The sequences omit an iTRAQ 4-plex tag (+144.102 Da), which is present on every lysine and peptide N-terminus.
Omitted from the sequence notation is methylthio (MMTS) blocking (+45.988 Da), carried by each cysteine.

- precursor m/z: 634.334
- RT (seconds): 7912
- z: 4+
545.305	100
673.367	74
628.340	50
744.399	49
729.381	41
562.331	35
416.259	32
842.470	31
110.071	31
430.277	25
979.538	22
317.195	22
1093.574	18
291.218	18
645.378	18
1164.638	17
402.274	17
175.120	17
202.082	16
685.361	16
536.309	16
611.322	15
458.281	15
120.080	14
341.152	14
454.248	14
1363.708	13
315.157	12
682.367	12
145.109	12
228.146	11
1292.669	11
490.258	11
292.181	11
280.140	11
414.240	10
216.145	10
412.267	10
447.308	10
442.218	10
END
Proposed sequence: ATLDQAISNLAQANHLTPDQLR
Est. probability: 0.99
Mods: only the fixed ones; Elemental formula: C105[13C]3H180N33[15N]O36; Matched intensity: 69%; Bonds covered: 15 of 21; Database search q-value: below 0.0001; Protein: Chaperone SurA (surA, B7JA08); Measured neutral mass: 2533.307 Da; Order not fixed by the main ion series: I7-L10, Q12-A13, P18-D19, Q20-L21
What each peak is: 110.071 = Imm-H; 145.109 = intact tag; 175.120 = y1; 202.082 = SN internal; 216.145 = b1; 317.195 = b2; 412.267 = b3-H2O; 416.259 = y3; 430.277 = b3; 545.305 = b4; 611.322 = y5-NH3; 628.340 = y5; 673.367 = b5; 682.367 = y12^2; 729.381 = y6; 744.399 = b6; 842.470 = y7; 979.538 = y8; 1093.574 = y9; 1292.669 = y11; 1363.708 = y12

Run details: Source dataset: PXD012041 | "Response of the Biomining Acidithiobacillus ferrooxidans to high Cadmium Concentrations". Species sampled: Acidithiobacillus ferrooxidans ATCC 53993. The digesting enzyme was trypsin. Acquisition was done on TripleTOF 5600.